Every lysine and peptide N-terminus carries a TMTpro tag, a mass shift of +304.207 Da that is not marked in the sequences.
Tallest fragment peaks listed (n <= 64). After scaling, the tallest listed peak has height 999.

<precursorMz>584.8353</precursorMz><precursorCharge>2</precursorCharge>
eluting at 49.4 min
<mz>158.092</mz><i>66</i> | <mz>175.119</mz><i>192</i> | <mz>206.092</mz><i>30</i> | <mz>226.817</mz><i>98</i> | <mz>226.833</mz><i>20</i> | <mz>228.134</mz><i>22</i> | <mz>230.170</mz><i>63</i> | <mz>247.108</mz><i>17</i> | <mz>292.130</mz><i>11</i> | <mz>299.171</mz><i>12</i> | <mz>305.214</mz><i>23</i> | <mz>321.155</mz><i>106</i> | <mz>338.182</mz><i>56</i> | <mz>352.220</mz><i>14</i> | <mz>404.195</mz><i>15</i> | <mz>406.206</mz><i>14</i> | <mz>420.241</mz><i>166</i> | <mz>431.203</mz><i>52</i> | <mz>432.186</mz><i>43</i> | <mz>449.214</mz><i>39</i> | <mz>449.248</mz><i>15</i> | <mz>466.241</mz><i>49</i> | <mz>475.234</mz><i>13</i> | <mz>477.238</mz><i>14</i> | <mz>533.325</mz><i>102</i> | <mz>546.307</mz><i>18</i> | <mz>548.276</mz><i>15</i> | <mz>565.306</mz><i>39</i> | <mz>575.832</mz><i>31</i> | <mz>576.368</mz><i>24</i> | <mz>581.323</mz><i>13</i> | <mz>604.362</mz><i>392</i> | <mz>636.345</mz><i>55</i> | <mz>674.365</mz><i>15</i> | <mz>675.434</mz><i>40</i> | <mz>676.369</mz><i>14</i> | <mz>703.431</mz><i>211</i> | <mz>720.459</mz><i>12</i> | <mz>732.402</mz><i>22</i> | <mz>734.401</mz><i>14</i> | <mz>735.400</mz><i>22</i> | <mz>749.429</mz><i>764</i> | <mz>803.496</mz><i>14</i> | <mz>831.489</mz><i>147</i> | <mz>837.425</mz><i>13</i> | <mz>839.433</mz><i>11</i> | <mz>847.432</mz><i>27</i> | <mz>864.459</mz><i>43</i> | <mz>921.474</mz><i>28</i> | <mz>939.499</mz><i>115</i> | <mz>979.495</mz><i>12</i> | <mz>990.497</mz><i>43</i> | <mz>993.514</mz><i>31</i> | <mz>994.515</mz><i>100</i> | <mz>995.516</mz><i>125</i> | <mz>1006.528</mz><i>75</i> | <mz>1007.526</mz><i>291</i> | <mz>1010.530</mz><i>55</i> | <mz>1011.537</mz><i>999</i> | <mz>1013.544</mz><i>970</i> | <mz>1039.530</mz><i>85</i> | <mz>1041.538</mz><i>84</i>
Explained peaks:
m/z 175.119: y_1
m/z 338.182: y_2
m/z 466.241: y_3
m/z 565.306: y_4
m/z 636.345: y_5
m/z 749.429: y_6
m/z 420.241: b_1
m/z 533.325: b_2
m/z 604.362: b_3
m/z 703.431: b_4
m/z 831.489: b_5
m/z 158.092: y_1-NH3
m/z 321.155: y_2-NH3
m/z 449.214: y_3-NH3
m/z 732.402: y_6-NH3
m/z 576.368: a_3
m/z 675.434: a_4
m/z 803.496: a_5
m/z 575.832: precursor-H2O++
m/z 299.171: AVQ internal
m/z 305.214: tag ion
Best candidate: DLAVQYR
ID confidence: confident
Molecular formula: C46[13C]7H86N12[15N]2O15 | Calculated mass: 1167.6573 Da | Mass error: -1.0 ppm | Matched intensity: 41% | Bonds covered: 6 of 6 | Residues whose order the peaks leave open: none

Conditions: For digestion, trypsin was used. The data come from Orbitrap Fusion Lumos.